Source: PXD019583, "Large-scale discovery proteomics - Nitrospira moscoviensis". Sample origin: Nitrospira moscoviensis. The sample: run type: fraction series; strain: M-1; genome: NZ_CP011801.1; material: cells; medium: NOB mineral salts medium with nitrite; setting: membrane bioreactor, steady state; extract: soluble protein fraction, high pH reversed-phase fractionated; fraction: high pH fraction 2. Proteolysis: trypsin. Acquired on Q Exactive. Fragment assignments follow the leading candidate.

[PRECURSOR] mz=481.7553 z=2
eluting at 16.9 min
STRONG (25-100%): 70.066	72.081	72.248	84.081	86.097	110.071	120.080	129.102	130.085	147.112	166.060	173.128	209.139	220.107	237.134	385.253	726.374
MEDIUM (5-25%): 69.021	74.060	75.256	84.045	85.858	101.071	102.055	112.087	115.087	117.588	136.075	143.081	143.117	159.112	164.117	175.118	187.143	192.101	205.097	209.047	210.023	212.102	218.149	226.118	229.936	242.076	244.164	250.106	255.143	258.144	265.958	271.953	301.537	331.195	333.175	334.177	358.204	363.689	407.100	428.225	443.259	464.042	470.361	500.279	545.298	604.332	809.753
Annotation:
mz,ion
175.118,y1
385.253,y3
500.279,y4
726.374,y6
363.689,y6^2
237.134,b2
255.143,y2-17
209.139,a2
70.066,imm(P)
72.081,imm(V)
84.045,imm(E-18)
86.097,imm(L/I)
102.055,imm(E)
110.071,imm(H)
112.087,imm(R-17)
Rank 1: VHPEDLPR
Confidence: highly likely, 95%
Modifications: none
Mass error: -2.2 ppm
From protein: histidine kinase (NITMOv2_3271, A0A0K2GFN3)
Protein's organism: Nitrospira moscoviensis
Residues the ladder does not order: V1-H2, P3-E4, L6-P7